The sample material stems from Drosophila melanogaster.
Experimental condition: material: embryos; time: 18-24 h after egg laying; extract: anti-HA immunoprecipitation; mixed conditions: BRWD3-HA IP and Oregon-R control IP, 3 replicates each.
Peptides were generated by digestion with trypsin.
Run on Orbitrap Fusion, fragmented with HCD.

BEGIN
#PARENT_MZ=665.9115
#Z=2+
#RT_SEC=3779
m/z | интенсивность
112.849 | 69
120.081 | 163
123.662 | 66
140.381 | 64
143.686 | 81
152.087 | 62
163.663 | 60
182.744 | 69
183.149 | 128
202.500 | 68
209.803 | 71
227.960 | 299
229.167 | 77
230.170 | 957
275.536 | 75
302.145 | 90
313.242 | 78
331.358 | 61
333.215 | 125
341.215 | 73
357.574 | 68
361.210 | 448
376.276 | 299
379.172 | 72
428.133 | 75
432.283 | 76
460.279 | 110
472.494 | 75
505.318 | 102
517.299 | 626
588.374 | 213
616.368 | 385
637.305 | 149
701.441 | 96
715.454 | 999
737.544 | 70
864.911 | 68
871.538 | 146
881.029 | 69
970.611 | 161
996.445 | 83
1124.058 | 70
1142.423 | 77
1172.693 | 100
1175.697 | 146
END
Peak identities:
y1 +K[TMT6plex]: 376.276
y2 +E: 505.318
y4 +PL: 715.454
y6 +GV: 871.538
y7 +V: 970.611
b1 +[TMT6plex]-M: 361.210
b2 +V: 460.279
b3 +G: 517.299
b4 +V: 616.368
a1: 333.215
a2: 432.283
a4: 588.374
cleaved tag: 230.170
Likeliest peptide: [TMT6plex]-MVGVPLEK[TMT6plex], high
PTMs: a TMT 6/10/11-plex tag on the N-terminus and a TMT 6/10/11-plex tag on K8
Calculated mass: 1329.8096 Da
Backbone bonds with an ion: 6 of 7
Source protein: Thioredoxin domain-containing protein 5 homolog (prtp, Q9VYV3)
Organism: Drosophila melanogaster
Neutral mass: 1329.808 Da
Order not shown by the fragments: P5-L6